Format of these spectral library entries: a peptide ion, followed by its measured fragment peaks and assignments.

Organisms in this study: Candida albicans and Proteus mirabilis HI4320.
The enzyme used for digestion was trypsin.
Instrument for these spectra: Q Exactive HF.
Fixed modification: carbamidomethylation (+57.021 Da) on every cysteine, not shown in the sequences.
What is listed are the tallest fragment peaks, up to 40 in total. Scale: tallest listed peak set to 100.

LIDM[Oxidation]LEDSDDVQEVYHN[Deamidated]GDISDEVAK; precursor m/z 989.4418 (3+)
[120.0807,10%]
[129.1021,29%] <y1-H2O>
[130.0868,23%] <y1-NH3>
[147.1124,29%] <y1>
[171.0759,13%]
[182.0444,54%]
[199.1804,100%] <a2>
[201.1229,12%] <y2-NH3>
[218.1493,36%] <y2>
[227.1754,41%] <b2>
[229.1179,12%] <int(ID)>
[246.0428,15%]
[257.1133,15%]
[258.1080,12%] <int(QE)>
[263.0692,70%] <int(DM[Oxidation])>
[267.2439,12%]
[284.1964,30%]
[286.1391,17%] <int(GDI)>
[302.8078,12%]
[317.2176,20%] <y3>
[342.2020,41%] <b3>
[373.2821,10%]
[376.1530,44%] <int(IDM[Oxidation])>
[399.2227,15%]
[446.2591,16%] <y4>
[489.2369,23%] <b4>
[505.1966,14%] <int(DM[Oxidation]LE)>
[519.2053,43%]
[618.2740,41%]
[636.2994,11%]
[648.3183,11%] <y6>
[731.3597,10%] <b6>
[761.4004,15%] <y7>
[933.4552,26%] <y9>
[946.5159,15%]
[1048.4753,37%] <y10>
[1049.4657,16%]
[1185.5226,17%]
[1291.6019,11%]
[1348.5964,17%] <y12>
Reliability: very strong, 99%

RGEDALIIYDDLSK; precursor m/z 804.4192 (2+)
[129.1025,57%] <y1-H2O>
[130.0863,31%] <y1-NH3>
[136.0756,41%] <immonium Y>
[147.1127,38%] <y1>
[159.0916,100%]
[171.1493,56%]
[173.1286,65%]
[175.1191,29%]
[199.1445,24%]
[201.1233,42%]
[216.1027,19%]
[216.1331,21%] <y2-H2O>
[234.1451,60%] <y2>
[258.1433,25%]
[274.1035,30%]
[275.1714,18%]
[299.1023,18%]
[314.1704,35%]
[316.1289,29%]
[334.1056,53%]
[385.2092,23%]
[394.1222,28%] <int(YDD)>
[419.2431,27%]
[433.1728,29%]
[445.1710,37%]
[458.1990,48%] <b4>
[462.2554,18%] <y4>
[475.2859,32%]
[642.3228,38%] <b6>
[705.3779,25%]
[755.4022,73%] <b7>
[776.3698,33%]
[840.4873,18%]
[863.4044,70%]
[868.4891,39%] <b8>
[905.4961,28%]
[962.4656,30%]
[976.5317,44%]
[1091.5190,30%]
[1261.6064,58%] <b11>
Reliability: very strong, 99%

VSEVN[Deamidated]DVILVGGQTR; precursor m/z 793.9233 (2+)
[129.1024,42%]
[136.0759,17%]
[158.0919,10%] <y1-NH3>
[159.0913,14%]
[159.1137,12%] <a2>
[169.0971,32%] <b2-H2O>
[173.1281,12%]
[175.1190,36%] <y1>
[185.1647,9%]
[187.1079,18%] <b2>
[199.0707,15%] <int(SE-H2O)>
[201.1224,10%]
[205.3275,9%]
[212.1020,10%]
[212.1417,10%]
[217.0814,11%] <int(SE)>
[240.6731,11%]
[256.3788,9%]
[259.1379,14%] <y2-NH3>
[298.1391,63%] <b3-H2O>
[316.1512,26%] <b3>
[326.1386,11%]
[326.2426,11%] <int(VIL)>
[330.1288,27%] <int(VN[Deamidated]D)>
[401.2121,28%]
[427.1305,9%]
[443.2116,11%] <int(N[Deamidated]DVI)>
[461.2402,11%] <y4>
[518.2682,85%] <y5>
[528.1872,11%]
[617.3335,47%] <y6>
[645.2828,12%] <b6>
[698.3531,10%]
[730.4196,100%] <y7>
[843.5038,89%] <y8>
[942.5625,35%] <y9>
[1057.5885,21%] <y10>
[1171.6520,13%]
[1172.6283,48%] <y11>
[1271.6985,18%] <y12>
Reliability: very strong, 99%

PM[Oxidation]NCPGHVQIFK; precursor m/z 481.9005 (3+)
[120.0811,100%] <immonium F>
[129.1024,74%] <y1-H2O>
[130.0864,59%] <y1-NH3>
[132.0773,13%]
[133.0430,14%] <immonium C(cam)>
[136.0760,16%]
[147.1127,53%] <y1>
[153.1024,29%]
[159.1132,10%]
[175.1193,23%]
[181.0975,19%] <b2-CH4SO>
[187.1447,13%]
[193.1079,7%]
[195.0872,10%] <int(GH)>
[197.1291,11%]
[204.0769,7%]
[214.1555,12%] <int(QI-CO)>
[216.2467,13%]
[217.1377,9%]
[221.1033,10%]
[228.1346,21%] <int(VQ)>
[237.1339,12%] <int(HV)>
[242.1517,8%] <int(QI)>
[245.0956,19%] <b2>
[275.0791,8%] <int(NC)>
[292.1398,8%] <int(PGH)>
[294.1825,30%] <y2>
[391.2092,12%] <int(PGHV)>
[391.6571,10%]
[405.6545,13%] <b7++>
[519.1686,15%] <b4>
[519.2661,18%] <int(PGHVQ)>
[535.3205,11%] <y4>
[632.3495,8%] <int(PGHVQI)>
[634.3865,9%] <y5>
[673.2460,8%] <b6>
[674.3854,8%]
[676.3721,9%]
[677.3568,15%]
[925.5236,14%] <y8>
Reliability: very strong, 98%